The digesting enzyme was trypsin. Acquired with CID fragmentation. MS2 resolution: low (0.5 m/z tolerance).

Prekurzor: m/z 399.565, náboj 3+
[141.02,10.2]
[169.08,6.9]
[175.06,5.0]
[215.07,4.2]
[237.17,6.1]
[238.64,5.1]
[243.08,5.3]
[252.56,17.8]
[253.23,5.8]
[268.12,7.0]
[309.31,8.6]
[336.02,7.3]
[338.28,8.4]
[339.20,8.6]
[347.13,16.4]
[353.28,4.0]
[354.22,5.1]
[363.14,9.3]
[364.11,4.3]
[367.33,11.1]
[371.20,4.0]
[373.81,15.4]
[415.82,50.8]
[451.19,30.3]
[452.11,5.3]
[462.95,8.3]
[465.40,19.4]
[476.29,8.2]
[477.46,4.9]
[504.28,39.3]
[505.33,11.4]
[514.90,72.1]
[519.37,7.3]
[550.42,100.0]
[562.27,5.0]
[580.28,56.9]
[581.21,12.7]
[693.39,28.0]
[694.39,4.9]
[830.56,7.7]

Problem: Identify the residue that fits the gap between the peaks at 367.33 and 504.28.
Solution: Gap: 136.95 | Match: histidine (H) | Residue mass: 137.06

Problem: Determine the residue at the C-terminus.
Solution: Arginine, R.

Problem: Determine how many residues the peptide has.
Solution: It contains 10 residues.

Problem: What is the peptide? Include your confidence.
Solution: PAVVHIELYR (99%)

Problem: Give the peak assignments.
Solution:
550.42 y9++
514.90 y8++
580.28 y4
415.82 y6++
504.28 b5
451.19 y3
693.39 y5
465.40 y7++
252.56 b5++
347.13 y5++
373.81 b7++
581.21 y4 isotope
505.33 b5 isotope
367.33 b4
141.02 a2
309.31 b6++
338.28 y2
830.56 y6
268.12 b3
169.08 b2
452.11 y3 isotope
175.06 y1
562.27 y4-H2O
694.39 y5 isotope

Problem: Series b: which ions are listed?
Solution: b2, b3, b4, b5, b6 and b7.

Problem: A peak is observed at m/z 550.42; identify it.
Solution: Peak m/z 550.42 -> y9++: the last 9 residues (AVVHIELYR), charge 2+.